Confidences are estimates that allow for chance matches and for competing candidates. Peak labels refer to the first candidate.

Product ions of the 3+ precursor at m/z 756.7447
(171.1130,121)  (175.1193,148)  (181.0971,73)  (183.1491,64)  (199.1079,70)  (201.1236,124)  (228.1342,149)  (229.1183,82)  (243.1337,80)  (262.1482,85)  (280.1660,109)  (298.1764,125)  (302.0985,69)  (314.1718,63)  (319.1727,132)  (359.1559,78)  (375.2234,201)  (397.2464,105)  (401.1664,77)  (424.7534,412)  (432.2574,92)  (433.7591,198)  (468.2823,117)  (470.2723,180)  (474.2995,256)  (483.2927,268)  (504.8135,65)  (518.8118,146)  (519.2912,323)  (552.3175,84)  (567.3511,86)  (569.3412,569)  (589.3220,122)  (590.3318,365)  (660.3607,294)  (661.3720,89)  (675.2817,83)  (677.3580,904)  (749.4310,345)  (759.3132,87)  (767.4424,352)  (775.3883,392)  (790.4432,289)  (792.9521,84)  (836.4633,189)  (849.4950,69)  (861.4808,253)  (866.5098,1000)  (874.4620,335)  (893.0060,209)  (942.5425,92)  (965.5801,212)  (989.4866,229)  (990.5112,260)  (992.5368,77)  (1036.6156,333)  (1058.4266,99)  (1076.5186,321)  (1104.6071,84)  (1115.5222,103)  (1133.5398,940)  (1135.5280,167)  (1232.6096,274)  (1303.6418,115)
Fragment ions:
y3 +LS[Formyl]K: 375.22
y4 +V: 474.30
y5 +D: 589.32
y6 +A: 660.36
y7 +D: 775.39
y8 +V: 874.46
y9 +D: 989.49
y10 +S: 1076.52
y11 +G: 1133.54
y12 +V: 1232.61
y13 +A: 1303.64
b4: 470.27
b5 +V: 569.34
b7 +PT: 767.44
b8 +V: 866.51
b8++: 433.76
b9 +V: 965.58
b9++: 483.29
b10 +A: 1036.62
b10++: 518.81
y11-H2O: 1115.52
b5-NH3: 552.32
b7-H2O: 749.43
b8-NH3: 849.50
b8-H2O++: 424.75
int(VA): 171.11
int(PT-H2O): 181.10
int(PT): 199.11
int(TV): 201.12
int(AVG): 228.13
int(LS[Formyl]): 229.12
int(VPT-H2O): 280.17
int(VPT): 298.18
int(DAD): 302.10
int(VGSD): 359.16
int(VVPT): 397.25
int(DVDA): 401.17
int(PTVVA): 468.28
int(PTVVAV): 567.35
Possible peptides:
1) KQNVVPTVVAVGSDVDADVLS[Formyl]K (prob. 0.90)
Mods: formylation on S21
Formula: C98H166N26O35
Precursor mass error: +5.0 ppm
Intensity explained: 68%
Bond coverage: 15 of 21
Order taken from the database: K1-V4, P6-T7, L20-K22

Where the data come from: The sample material stems from Sus scrofa domesticus. Sample conditions: material: decellularized heart extracellular matrix hydrogel. The digest was prepared with trypsin. Mass spectrometer: Q Exactive HF. Fragmentation method: HCD.